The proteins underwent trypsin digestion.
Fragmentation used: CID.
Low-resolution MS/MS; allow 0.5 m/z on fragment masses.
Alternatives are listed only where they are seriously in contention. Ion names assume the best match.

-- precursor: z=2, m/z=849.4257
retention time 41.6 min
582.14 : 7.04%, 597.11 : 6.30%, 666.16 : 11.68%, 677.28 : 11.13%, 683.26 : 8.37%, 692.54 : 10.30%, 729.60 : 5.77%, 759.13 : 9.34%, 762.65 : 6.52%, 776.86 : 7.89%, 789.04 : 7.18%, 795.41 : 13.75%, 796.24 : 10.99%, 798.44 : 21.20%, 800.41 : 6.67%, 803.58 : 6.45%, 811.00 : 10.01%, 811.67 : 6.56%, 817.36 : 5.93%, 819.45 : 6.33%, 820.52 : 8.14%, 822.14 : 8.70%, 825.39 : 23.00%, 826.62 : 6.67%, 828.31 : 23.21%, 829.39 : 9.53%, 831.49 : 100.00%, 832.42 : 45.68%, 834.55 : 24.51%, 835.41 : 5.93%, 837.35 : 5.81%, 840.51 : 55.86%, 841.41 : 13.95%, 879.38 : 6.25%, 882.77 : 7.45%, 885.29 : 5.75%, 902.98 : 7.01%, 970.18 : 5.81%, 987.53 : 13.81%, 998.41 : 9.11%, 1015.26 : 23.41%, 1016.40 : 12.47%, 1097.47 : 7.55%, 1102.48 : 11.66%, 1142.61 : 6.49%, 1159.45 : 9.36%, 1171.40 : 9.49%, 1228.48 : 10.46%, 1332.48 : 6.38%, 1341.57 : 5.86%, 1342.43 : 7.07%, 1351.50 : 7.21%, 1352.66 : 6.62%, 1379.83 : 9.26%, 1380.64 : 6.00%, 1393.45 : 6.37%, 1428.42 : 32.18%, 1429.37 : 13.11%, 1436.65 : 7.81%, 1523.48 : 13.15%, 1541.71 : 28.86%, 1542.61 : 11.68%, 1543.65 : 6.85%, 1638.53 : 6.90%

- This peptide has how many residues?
  The peptide is 18 residues long.

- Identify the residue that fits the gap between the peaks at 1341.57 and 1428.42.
  Difference 86.85, in line with serine (S) (residue mass 87.03).

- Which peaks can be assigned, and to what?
  666.16 y7-NH3 | 683.26 y7 | 831.49 b9 | 832.42 b9 M+1 | 840.51 p-H2O^2+ | 885.29 b10-NH3 | 970.18 y10 | 998.41 b11-NH3 | 1015.26 b11 | 1016.40 b11 M+1 | 1097.47 y12-NH3 | 1102.48 b12 | 1142.61 b13-NH3 | 1159.45 b13 | 1171.40 y13 | 1228.48 y14 | 1341.57 y15 | 1351.50 a15 | 1428.42 y16 | 1429.37 y16 M+1 | 1436.65 b16 | 1523.48 b17 | 1541.71 y17 | 1542.61 y17 M+1

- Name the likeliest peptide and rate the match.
  RISIGGGSCAISGGYGSR [99%]

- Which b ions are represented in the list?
  b9, b11, b12, b13, b16 and b17.